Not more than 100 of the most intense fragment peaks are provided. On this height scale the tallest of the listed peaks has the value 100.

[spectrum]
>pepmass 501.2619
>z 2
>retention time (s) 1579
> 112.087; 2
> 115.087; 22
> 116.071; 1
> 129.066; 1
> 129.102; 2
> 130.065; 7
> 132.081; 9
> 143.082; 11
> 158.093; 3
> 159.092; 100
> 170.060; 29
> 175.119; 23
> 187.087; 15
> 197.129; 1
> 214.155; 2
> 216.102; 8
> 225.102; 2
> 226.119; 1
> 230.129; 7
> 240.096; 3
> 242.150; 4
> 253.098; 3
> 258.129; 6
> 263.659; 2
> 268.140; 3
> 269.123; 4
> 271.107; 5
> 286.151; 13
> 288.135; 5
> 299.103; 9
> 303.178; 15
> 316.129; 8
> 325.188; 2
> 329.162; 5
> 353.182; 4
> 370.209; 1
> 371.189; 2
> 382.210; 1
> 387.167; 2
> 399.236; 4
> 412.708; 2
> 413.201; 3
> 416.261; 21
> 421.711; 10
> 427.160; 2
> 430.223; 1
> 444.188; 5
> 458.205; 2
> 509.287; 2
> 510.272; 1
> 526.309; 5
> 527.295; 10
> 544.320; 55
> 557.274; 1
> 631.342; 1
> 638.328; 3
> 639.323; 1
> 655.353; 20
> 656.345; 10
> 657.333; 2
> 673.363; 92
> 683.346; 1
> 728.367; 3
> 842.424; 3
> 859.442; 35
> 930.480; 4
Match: AAWEQIQR
Posterior probability: 99%
Modified residues: none
Elemental formula: C44H68N14O13
Explained intensity: 75%
Neutral mass: 1000.509 Da
Ions assigned: 112.09 (R-NH3 immonium), 115.09 (a2), 143.08 (b2), 158.09 (y1-NH3), 159.09 (W immonium), 175.12 (y1), 214.16 (int. QI-CO), 242.15 (int. QI), 286.15 (y2-NH3), 288.14 (int. WE-CO), 303.18 (y2), 316.13 (int. WE), 329.16 (b3), 370.21 (int. QIQ), 387.17 (int. AWE), 399.24 (y3-NH3), 416.26 (y3), 421.71 (y6-NH3(2+)), 430.22 (y6(2+)), 444.19 (int. WEQ), 458.21 (b4), 526.31 (y4-H2O), 527.30 (y4-NH3), 544.32 (y4), 557.27 (int. WEQI), 655.35 (y5-H2O), 673.36 (y5), 842.42 (y6-NH3), 859.44 (y6), 930.48 (y7)

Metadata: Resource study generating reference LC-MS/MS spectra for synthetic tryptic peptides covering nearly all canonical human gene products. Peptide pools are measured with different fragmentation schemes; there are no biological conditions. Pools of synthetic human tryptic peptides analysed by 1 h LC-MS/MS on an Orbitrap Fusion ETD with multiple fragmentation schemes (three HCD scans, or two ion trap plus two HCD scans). Recorded for this sample: run type: standard. Method used for fragmentation: HCD. No biological sample was used; the peptides were synthesised.